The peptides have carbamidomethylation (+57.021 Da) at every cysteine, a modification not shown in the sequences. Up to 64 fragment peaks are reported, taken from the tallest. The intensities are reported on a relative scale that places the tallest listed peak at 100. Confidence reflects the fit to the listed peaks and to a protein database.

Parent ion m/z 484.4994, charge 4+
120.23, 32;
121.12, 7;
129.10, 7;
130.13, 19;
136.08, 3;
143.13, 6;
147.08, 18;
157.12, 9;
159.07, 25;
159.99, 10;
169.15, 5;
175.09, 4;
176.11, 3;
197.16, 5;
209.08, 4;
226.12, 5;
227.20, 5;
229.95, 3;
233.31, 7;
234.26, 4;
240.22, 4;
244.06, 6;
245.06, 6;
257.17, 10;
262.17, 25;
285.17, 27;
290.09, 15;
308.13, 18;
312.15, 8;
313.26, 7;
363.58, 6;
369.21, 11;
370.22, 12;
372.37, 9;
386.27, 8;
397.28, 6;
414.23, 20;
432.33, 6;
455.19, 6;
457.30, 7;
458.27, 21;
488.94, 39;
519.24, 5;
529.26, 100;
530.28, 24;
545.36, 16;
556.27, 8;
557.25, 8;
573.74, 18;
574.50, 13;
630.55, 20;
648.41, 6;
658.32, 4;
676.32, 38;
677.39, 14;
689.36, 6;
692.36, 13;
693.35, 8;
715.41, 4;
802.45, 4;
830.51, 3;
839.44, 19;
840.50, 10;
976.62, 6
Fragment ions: 147.08 = y1, 262.17 = y2, 458.27 = y4, 692.36 = y6, 839.44 = y7, 976.62 = y8, 488.94 = y8++, 573.74 = y10++, 630.55 = y11++, 285.17 = b2, 143.13 = b2++, 414.23 = b3, 529.26 = b4, 676.32 = b5, 130.13 = y1-NH3, 244.06 = y2-H2O, 397.28 = b3-NH3, 658.32 = b5-H2O, 257.17 = a2, 386.27 = a3, 545.36 = y5 or y9++, 120.23 = imm. F, 530.28 = b4 M+1, 677.39 = b5 M+1, 693.35 = y6 M+1, 840.50 = y7 M+1
Candidate sequences: {"RQEDFIGIHFFSPVDK": 0.99}
Modified residues: none
Molecular formula: C90H131N23O25
Protein: 3-hydroxyacyl-CoA dehydrogenase (MSMEG_5720, A0R465)
Protein positions: 454-469
Organism: Mycolicibacterium smegmatis

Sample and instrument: Sample origin: Mycolicibacterium smegmatis. Sample details: material: whole cells; medium: Middlebrook 7H9; time: mid-exponential phase (OD600 0.8); genotype: wild type. enzyme=trypsin. Spectra were acquired on Orbitrap Fusion. Expect fragment mass errors of up to 0.5 m/z.